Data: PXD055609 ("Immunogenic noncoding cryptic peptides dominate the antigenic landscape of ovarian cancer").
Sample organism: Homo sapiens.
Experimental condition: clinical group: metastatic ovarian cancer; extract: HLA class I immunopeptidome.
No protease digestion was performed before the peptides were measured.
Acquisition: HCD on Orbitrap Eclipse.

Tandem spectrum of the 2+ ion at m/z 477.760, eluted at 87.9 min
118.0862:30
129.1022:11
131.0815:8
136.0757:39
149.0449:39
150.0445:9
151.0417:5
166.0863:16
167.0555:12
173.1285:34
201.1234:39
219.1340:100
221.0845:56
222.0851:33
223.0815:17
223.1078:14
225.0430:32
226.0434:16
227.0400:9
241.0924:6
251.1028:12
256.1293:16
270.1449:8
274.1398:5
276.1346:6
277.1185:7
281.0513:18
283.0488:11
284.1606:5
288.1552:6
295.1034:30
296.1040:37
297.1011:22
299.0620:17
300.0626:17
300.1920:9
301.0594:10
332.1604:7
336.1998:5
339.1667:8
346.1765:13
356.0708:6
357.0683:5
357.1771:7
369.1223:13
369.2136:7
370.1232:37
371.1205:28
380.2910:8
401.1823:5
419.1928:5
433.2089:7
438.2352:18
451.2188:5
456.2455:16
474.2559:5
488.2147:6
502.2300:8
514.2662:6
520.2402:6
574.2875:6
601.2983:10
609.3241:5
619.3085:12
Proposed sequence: YSLSSVVTV
Assignment confidence: 99%
Close rivals: none found
Formula: C43H71N9O15; Calculated mass: 953.5070 Da; Matched intensity: 31%; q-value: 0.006; Residues the ladder does not order: Y1-S2, L3-S4, S5-V7
Peak identities: 118.0862: y_1; 136.0757: imm. Y; 201.1234: y_2-H2O; 219.1340: y_2; 223.1078: a_2; 251.1028: b_2; 256.1293: int(SSV-H2O); 270.1449: int(SLS-H2O); 274.1398: int(SSV); 288.1552: int(SLS); 300.1920: y_3-H2O; 346.1765: b_3-H2O; 433.2089: b_4-H2O; 451.2188: b_4; 520.2402: b_5-H2O; 619.3085: b_6-H2O